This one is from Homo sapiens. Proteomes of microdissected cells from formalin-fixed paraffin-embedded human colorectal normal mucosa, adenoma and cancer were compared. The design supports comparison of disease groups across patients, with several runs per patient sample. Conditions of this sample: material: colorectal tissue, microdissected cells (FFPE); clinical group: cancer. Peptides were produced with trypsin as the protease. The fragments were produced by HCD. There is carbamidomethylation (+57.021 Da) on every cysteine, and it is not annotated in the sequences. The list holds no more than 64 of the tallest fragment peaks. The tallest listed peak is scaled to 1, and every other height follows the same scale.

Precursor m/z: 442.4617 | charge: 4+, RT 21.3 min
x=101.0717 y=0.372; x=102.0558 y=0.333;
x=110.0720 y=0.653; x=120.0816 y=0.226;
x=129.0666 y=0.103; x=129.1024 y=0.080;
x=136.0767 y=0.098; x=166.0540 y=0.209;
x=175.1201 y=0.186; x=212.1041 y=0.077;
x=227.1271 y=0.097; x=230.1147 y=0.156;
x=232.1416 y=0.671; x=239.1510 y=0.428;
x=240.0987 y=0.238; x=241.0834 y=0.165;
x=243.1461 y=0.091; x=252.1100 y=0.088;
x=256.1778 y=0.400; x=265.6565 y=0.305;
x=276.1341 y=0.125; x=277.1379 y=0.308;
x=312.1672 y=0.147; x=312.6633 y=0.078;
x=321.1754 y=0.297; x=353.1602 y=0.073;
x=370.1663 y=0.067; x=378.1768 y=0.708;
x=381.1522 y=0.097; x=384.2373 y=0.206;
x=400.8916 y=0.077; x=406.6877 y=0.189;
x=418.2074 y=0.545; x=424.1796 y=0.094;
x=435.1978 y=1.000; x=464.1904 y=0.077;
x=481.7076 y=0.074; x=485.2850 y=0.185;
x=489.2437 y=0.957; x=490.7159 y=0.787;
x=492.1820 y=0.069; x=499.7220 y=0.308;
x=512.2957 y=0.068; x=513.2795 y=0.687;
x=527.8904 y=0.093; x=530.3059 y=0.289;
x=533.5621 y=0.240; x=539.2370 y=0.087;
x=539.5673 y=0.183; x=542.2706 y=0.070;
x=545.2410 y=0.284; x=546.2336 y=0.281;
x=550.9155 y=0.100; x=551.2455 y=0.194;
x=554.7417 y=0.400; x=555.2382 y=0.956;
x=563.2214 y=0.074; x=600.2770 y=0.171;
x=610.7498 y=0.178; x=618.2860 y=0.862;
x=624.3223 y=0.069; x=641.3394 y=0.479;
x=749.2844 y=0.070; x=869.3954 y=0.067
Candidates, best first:
#1 VRQEQQEGGHEAGEGR [0.99]
Modifications: none
Molecular formula: C69H111N27O28
Mass error: +4.8 ppm
Explained intensity: 72%
Backbone bonds with an ion: 13 of 15
From protein: F-box only protein 31 (FBXO31, Q5XUX0)
Species: Homo sapiens
Observed mass: 1765.818 Da
Assignments:
435.1978 → y(9)^2
489.2437 → y(5)
555.2382 → y(11)-NH3^2
618.2860 → y(6)
490.7159 → y(10)-H2O^2
378.1768 → y(7)^2
513.2795 → b(4)
232.1416 → y(2)
110.0720 → immonium H
418.2074 → y(4)
641.3394 → b(5)
239.1510 → b(2)-NH3
256.1778 → b(2)
554.7417 → y(11)-H2O^2
101.0717 → immonium Q
102.0558 → immonium E
499.7220 → y(10)^2
321.1754 → b(5)^2
384.2373 → b(3)
406.6877 → y(8)^2
175.1201 → y(1)
485.2850 → a(4)
600.2770 → y(6)-H2O
312.1672 → b(5)-H2O^2
129.0666 → internal AG
381.1522 → internal EGGH
252.1100 → internal GGH
312.6633 → b(5)-NH3^2
542.2706 → internal RQEQ
869.3954 → y(9)